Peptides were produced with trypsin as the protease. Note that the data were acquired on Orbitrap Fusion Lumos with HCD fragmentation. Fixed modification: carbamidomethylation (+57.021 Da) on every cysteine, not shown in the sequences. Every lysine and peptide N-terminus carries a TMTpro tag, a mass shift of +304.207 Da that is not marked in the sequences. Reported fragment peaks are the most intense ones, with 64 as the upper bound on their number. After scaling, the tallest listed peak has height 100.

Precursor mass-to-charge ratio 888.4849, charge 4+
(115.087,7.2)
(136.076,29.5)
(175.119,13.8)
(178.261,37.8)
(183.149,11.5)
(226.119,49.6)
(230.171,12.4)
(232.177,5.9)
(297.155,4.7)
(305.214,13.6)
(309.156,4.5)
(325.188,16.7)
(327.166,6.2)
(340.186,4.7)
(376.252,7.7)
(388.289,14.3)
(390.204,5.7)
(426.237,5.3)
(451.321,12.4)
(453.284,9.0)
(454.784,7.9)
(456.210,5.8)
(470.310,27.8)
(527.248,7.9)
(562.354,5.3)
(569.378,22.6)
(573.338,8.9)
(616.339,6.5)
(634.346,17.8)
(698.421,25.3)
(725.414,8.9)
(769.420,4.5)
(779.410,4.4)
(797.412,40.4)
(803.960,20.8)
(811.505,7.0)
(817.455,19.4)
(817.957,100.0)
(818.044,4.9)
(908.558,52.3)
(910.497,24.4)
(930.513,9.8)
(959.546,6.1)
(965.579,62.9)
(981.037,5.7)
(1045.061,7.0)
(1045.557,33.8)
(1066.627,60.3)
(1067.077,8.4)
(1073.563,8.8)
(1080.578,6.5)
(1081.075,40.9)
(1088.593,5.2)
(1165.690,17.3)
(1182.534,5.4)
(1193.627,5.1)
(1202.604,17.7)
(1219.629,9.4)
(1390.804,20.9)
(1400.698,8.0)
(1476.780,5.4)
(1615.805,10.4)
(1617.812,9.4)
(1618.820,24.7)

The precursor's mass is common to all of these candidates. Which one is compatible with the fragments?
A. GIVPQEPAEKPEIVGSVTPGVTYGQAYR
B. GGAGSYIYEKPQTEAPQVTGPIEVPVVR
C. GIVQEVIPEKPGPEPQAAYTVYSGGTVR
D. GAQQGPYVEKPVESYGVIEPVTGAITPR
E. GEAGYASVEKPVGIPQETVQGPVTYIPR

Candidate B.

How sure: probable
Assignments: [(136.076, "imm Y"), (175.119, "y1"), (226.119, "internal PQ"), (297.155, "internal APQ"), (305.214, "intact tag"), (309.156, "internal PQT-18"), (325.188, "internal PQV"), (327.166, "internal PQT"), (340.186, "internal PIE"), (426.237, "internal PQVT"), (453.284, "y4-17"), (454.784, "y8^2+"), (456.210, "internal PQTE"), (470.310, "y4"), (527.248, "internal SYIY"), (562.354, "internal EK"), (569.378, "y5"), (616.339, "b5-18"), (634.346, "b5"), (698.421, "y6"), (725.414, "internal YEK"), (769.420, "a6"), (797.412, "b6"), (811.505, "y7"), (817.957, "b10^2+"), (908.558, "y8"), (910.497, "b7"), (930.513, "b12^2+"), (965.579, "y9"), (981.037, "b13^2+"), (1045.557, "b14^2+"), (1066.627, "y10"), (1073.563, "b8"), (1081.075, "b15^2+"), (1165.690, "y11"), (1193.627, "b17^2+"), (1202.604, "b9"), (1390.804, "y13")]